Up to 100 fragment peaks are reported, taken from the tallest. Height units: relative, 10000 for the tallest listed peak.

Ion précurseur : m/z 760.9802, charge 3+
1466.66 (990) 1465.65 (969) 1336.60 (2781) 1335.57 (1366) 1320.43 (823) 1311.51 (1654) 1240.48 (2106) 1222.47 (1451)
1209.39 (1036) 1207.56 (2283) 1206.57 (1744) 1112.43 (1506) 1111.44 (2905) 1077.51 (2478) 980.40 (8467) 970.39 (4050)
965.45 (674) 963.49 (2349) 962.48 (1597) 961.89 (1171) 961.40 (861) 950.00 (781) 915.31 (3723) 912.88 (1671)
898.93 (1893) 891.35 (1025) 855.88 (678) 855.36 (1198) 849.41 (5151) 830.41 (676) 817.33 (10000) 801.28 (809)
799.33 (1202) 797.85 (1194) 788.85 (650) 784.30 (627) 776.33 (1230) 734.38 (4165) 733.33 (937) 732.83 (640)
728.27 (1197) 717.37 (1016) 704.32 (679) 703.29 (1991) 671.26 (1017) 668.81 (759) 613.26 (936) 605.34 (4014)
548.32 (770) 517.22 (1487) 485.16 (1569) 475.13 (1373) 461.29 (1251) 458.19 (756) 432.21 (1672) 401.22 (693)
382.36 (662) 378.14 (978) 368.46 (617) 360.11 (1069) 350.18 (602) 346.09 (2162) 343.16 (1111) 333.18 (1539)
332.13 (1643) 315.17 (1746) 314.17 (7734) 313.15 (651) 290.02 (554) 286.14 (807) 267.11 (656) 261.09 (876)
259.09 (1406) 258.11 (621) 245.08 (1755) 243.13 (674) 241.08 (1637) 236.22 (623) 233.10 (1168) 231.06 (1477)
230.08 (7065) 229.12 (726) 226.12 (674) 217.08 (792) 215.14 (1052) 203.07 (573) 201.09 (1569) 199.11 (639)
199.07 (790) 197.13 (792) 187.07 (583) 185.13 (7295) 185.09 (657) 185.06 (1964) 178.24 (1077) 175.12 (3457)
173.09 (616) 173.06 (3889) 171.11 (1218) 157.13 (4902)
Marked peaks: 175.12 -> y1, 461.29 -> y4, 548.32 -> y5, 605.34 -> y6, 734.38 -> y7, 849.41 -> y8, 962.48 -> y9, 1077.51 -> y10, 1206.57 -> y11, 732.83 -> y13++, 173.06 -> b2, 230.08 -> b3, 343.16 -> b4, 458.19 -> b5, 788.85 -> y14-NH3++, 286.14 -> int GLD, 346.09 -> int DDD, 360.11 -> int DDE, 475.13 -> int DDDE, 733.33 -> y13++ isotope, 1207.56 -> y11 isotope
Candidates: {"DGGLDDDEEEEDLDEGSGTKR": "high"}
Chemical formula: C88H137N25O46; Theoretical neutral mass: 2279.9150 Da; Cleavages seen: 14 of 20; Source protein: General transcription factor 3C polypeptide 1 (Gtf3c1, Q8K284); Residues: 1603-1623; Neutral mass: 2279.919 Da; Stretches of unproven order: D1-G2, D6-E8, G18-K20

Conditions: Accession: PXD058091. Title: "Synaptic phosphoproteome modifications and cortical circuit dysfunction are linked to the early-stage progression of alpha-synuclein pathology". The sample was sourced from Mus musculus. Experimental condition: strain: C57; material: sensorimotor cortex homogenate; treatment: alpha-synuclein preformed fibrils; time: 3 months post-injection; extract: phosphopeptide enrichment (PolyMAC). Proteolysis was carried out with trypsin. The spectra come from Orbitrap Fusion Lumos, and fragmentation was by HCD.